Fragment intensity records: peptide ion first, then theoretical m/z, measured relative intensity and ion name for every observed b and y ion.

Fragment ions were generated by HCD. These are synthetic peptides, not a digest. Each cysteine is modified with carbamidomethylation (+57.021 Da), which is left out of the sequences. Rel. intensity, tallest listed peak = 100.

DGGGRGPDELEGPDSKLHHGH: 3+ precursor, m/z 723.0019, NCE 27
156.077	100	y(1)
213.098	32	y(2)
350.157	24	y(3)
408.217	26	y(7) 2+
421.175	9	b(9) 2+
487.216	10	y(4)
514.257	18	y(9) 2+
542.768	77	y(10) 2+
600.300	11	y(5)
607.289	14	y(11) 2+
663.831	11	y(12) 2+
712.301	18	b(8)
815.427	9	y(7)
841.344	21	b(9)
909.424	20	b(18) 2+
954.428	14	b(10)
977.954	14	b(19) 2+
1006.464	36	b(20) 2+
1027.507	13	y(9)
1083.470	26	b(11)

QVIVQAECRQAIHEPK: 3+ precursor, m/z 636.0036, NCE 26
228.134	21	b(2)
244.166	22	y(2)
341.218	7	b(3)
373.208	1	y(3)
440.287	1	b(4)
510.267	2	y(4)
542.782	2	b(9) 2+
569.793	9	y(9) 2+
623.351	1	y(5)
634.314	10	y(10) 2+
669.833	40	y(11) 2+
733.862	68	y(12) 2+
783.396	61	y(13) 2+
831.923	7	b(14) 2+
839.938	100	y(14) 2+
889.473	4	y(15) 2+

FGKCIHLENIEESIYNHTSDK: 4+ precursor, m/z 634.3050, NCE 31
147.113	38	y(1)
205.097	11	b(2)
262.140	8	y(2)
294.143	12	y(5) 2+
333.192	6	b(3)
349.172	15	y(3)
351.164	6	y(6) 2+
372.187	29	b(6) 2+
428.729	24	b(7) 2+
432.696	33	y(7) 2+
450.219	41	y(4)
489.238	13	y(8) 2+
493.250	23	b(8) 2+
532.754	14	y(9) 2+
550.271	70	b(9) 2+
587.278	39	y(5)
597.275	18	y(10) 2+
606.307	20	b(5)
606.813	65	b(10) 2+
643.638	5	y(16) 3+
661.797	12	y(11) 2+
671.335	63	b(11) 2+
681.332	4	y(17) 3+
695.667	4	b(17) 3+
701.321	59	y(6)
734.676	4	y(18) 3+
735.856	47	b(12) 2+
743.366	29	b(6)
775.360	8	y(13) 2+
777.374	5	y(19) 3+
779.372	44	b(13) 2+
796.702	19	b(20) 3+
835.914	8	b(14) 2+
839.881	10	y(14) 2+
856.450	13	b(7)
864.385	100	y(7)
896.423	10	y(15) 2+
964.953	7	y(16) 2+
977.469	14	y(8)
985.492	9	b(8)
1064.501	26	y(9)
1099.535	11	b(9)
1101.510	4	y(18) 2+
1193.543	17	y(10)
1194.550	11	b(20) 2+
1322.586	12	y(11)

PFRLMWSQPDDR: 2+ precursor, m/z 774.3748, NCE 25
175.119	39	y(1)
290.146	100	y(2)
401.230	5	b(3)
502.226	4	y(4)
645.354	3	b(5)
652.314	4	y(10) 2+
717.316	4	y(6)
903.396	5	y(7)
1046.524	9	b(8)
1147.520	8	y(9)
1258.604	76	b(10)
1373.631	25	b(11)

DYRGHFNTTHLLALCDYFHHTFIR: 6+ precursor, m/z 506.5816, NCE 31
175.119	23	y(1)
218.139	2	y(3) 2+
268.663	3	y(4) 2+
279.098	4	b(2)
288.203	18	y(2)
315.143	7	b(5) 2+
319.840	4	y(7) 3+
337.193	20	y(5) 2+
405.722	55	y(6) 2+
410.520	18	b(10) 3+
435.199	3	b(3)
435.271	25	y(3)
445.699	10	b(7) 2+
448.214	55	b(11) 3+
465.880	3	y(10) 3+
479.256	47	y(7) 2+
485.909	49	b(12) 3+
496.223	6	b(8) 2+
503.575	5	y(11) 3+
509.588	82	b(13) 3+
536.319	38	y(4)
546.747	10	b(9) 2+
547.283	8	b(14) 3+
560.788	36	y(8) 2+
564.949	2	y(13) 3+
615.276	100	b(10) 2+
618.301	35	y(9) 2+
629.279	13	b(5)
638.969	3	b(16) 3+
648.330	2	y(15) 3+
671.818	56	b(11) 2+
673.378	77	y(5)
698.317	29	y(10) 2+
728.360	29	b(12) 2+
763.879	46	b(13) 2+
776.347	4	b(6)
790.377	7	y(12) 2+
810.437	22	y(6)
820.421	8	b(14) 2+
890.390	3	b(7)
900.436	3	b(15) 2+
957.505	6	y(7)
957.949	4	b(16) 2+
1092.486	9	b(9)

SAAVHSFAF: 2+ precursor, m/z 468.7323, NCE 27
159.076	13	b(2)
166.086	100	y(1)
230.114	2	b(3)
237.123	34	y(2)
350.674	2	b(7) 2+
466.241	5	b(5)
553.273	5	b(6)
608.283	5	y(5)
707.351	3	y(6)
771.378	20	b(8)
778.388	16	y(7)

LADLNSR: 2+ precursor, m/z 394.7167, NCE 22
175.119	2	y(1)
185.128	35	b(2)
262.151	2	y(2)
300.155	10	b(3)
302.656	1	y(5) 2+
376.194	10	y(3)
413.239	2	b(4)
489.278	14	y(4)
604.305	100	y(5)
675.342	46	y(6)

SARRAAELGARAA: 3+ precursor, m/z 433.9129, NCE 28
159.076	3	b(2)
161.092	13	y(2)
236.143	15	b(4) 2+
271.662	5	b(5) 2+
279.672	8	y(6) 2+
307.180	4	b(6) 2+
371.701	38	b(7) 2+
388.230	8	y(4)
428.243	45	b(8) 2+
445.252	100	y(5)
456.754	9	b(9) 2+
492.273	18	b(10) 2+
493.281	7	y(10) 2+
558.336	46	y(6)
687.378	11	y(7)
758.416	7	y(8)
829.453	4	y(9)

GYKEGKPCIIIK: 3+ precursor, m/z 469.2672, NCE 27
147.113	33	y(1)
221.092	13	b(2)
260.197	11	y(2)
332.177	2	b(6) 2+
349.187	4	b(3)
372.228	35	y(6) 2+
373.281	5	y(3)
380.703	2	b(7) 2+
436.275	2	y(7) 2+
460.718	4	b(8) 2+
464.786	18	y(8) 2+
478.230	14	b(4)
486.365	3	y(4)
517.260	17	b(9) 2+
529.307	50	y(9) 2+
535.251	5	b(5)
573.802	34	b(10) 2+
593.355	100	y(10) 2+
630.344	14	b(11) 2+
646.396	6	y(5)
663.346	11	b(6)
743.448	46	y(6)
928.565	3	y(8)
1033.514	5	b(9)
1057.607	3	y(9)
1146.598	5	b(10)

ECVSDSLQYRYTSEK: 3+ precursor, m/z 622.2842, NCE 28
147.113	4	y(1)
276.155	1	y(2)
290.081	9	b(2)
363.187	2	y(3)
389.149	1	b(3)
392.203	1	y(6) 2+
464.235	1	y(4)
473.735	2	y(7) 2+
537.764	3	y(8) 2+
594.306	4	y(9) 2+
627.298	1	y(5)
637.822	21	y(10) 2+
695.336	23	y(11) 2+
738.852	100	y(12) 2+
783.400	1	y(6)
788.386	49	y(13) 2+
868.401	3	y(14) 2+
946.463	2	y(7)
1074.521	2	y(8)